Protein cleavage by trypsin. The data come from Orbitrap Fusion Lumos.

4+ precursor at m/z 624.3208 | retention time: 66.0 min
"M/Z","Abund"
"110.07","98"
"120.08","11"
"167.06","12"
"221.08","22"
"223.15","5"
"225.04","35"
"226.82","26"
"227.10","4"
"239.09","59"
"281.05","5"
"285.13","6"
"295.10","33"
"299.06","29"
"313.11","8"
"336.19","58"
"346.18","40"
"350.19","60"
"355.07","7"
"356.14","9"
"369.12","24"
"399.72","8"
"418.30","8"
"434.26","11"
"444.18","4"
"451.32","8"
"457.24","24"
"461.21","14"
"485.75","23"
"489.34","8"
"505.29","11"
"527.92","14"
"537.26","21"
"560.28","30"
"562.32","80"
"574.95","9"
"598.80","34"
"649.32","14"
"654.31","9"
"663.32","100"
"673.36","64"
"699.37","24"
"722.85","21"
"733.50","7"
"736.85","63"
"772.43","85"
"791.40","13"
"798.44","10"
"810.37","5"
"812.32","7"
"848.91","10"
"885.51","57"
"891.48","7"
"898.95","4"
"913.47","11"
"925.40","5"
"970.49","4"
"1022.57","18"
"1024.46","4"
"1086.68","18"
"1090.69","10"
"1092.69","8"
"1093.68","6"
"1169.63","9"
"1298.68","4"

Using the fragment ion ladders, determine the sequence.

Precursor m/z 624.3208 at 4+ works out to 2493.254 Da neutral mass.

Beginning at water plus a proton (19.018), read the y ions from the C-terminus:
y(n) 346.18: +327.16 = a gap of unknown composition
y(n) 461.21: +115.03 = D
y(n) 560.28: +99.07 = V
y(n) 673.36: +113.08 = L/I
y(n) 772.43: +99.07 = V
y(n) 885.51: +113.08 = L/I
y(n) 1022.57: +137.06 = H
y(n) 1169.63: +147.06 = F
y(n) 1298.68: +129.05 = E
What remains between the final y ion and the whole peptide (MH+)? 1195.58 = a gap of unknown composition

b ions, from the N-terminus, starting at a proton (1.007):
b1 434.26: +433.25 = E with the terminal +304.21
b2 505.29: +71.03 = A
b3 562.32: +57.03 = G
b4 699.37: +137.05 = H
b5 798.44: +99.07 = V
b6 913.47: +115.03 = D
b7 970.49: +57.02 = G

Across the two ladders, b 970.49 to the complement of y 1298.68: 226.10 = a gap that may be E + P (this step gives no order)

Combined: [TMTpro]-EAGHVDG[gap 226.10]EFHLVLVD[gap 327.16]. These steps give only the mass of each gap. L is written for L/I.

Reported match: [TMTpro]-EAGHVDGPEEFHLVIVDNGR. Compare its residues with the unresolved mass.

The gap of 226.10 is PE, calculated 226.095.
The gap of 327.16 is NGR, calculated 327.166.
Total: 2493.257 Da calculated, 2493.254 Da from the precursor.

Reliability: 99%
Peak identities: 110.07 Imm-H, 120.08 Imm-F, 227.10 int(PE), 285.13 int(FH), 346.18 y3, 350.19 b4^2, 356.14 int(PEE), 399.72 b5^2, 434.26 b1, 444.18 y4-NH3, 457.24 b6^2, 461.21 y4, 485.75 b7^2, 505.29 b2, 537.26 b12^3, 560.28 y5, 562.32 b3, 574.95 b13^3, 598.80 b9^2, 654.31 b10-H2O^2, 663.32 b10^2, 673.36 y6, 699.37 b4, 736.85 b11^2, 772.43 y7, 791.40 y14^2, 798.44 b5, 848.91 y15^2, 885.51 y8, 913.47 b6, 970.49 b7, 1022.57 y9, 1169.63 y10, 1298.68 y11